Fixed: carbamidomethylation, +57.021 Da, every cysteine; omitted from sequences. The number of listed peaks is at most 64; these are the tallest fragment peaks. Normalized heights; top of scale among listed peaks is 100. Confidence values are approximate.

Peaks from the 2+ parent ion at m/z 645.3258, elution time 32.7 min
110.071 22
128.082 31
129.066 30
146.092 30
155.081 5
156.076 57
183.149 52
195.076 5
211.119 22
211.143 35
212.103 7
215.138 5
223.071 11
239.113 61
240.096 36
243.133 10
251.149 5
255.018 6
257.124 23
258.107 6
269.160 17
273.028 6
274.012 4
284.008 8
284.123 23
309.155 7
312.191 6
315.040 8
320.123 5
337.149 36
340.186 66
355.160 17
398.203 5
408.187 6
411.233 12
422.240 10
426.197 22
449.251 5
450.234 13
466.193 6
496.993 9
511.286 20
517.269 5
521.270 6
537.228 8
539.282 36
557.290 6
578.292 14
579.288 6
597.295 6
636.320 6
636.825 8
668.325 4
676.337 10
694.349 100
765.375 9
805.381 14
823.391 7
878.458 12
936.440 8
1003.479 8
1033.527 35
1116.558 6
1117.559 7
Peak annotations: {"156.08": "y1+ +H", "269.16": "y2+ +L", "411.23": "y4+ +AA", "597.30": "y6+ +GE", "694.35": "y7+ +P", "823.39": "y8+ +E", "1033.53": "y10+ +PL", "517.27": "y10++", "257.12": "b2+ +QQ", "251.15": "y2-H2O+", "805.38": "y8-H2O+", "239.11": "b2-H2O+", "240.10": "b2-NH3+", "337.15": "b3-NH3+", "449.25": "b4-H2O+", "450.23": "b4-NH3+", "578.29": "b5-H2O+", "1003.48": "b10-H2O+", "1116.56": "b11-H2O+", "1117.56": "b11-NH3+", "636.32": "prec-H2O++", "155.08": "int(PG)", "183.15": "int(PL-CO)", "211.14": "int(PL)", "215.14": "int(LE-CO)", "243.13": "int(LE)", "258.11": "int(GEA)", "284.12": "int(EPG)", "340.19": "int(PLE)", "355.16": "int(PGEA)", "426.20": "int(PGEAA)", "539.28": "int(PGEAAL)", "110.07": "imm H", "636.83": "prec-H2O++ iso1"}
Proposed sequence: QQPLEPGEAALH - 0.99
Calculated mass: 1288.6412 Da; Mass error: -3.2 ppm; Cleavages seen: 7 of 11; Protein: Ectodysplasin-A (EDA, Q92838); Protein positions: 113-124; Organism: Homo sapiens; Neutral mass: 1288.637 Da; Stretches of unproven order: P3-L4, G7-E8

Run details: The biological source of the sample is Homo sapiens. How were the ions fragmented? By HCD.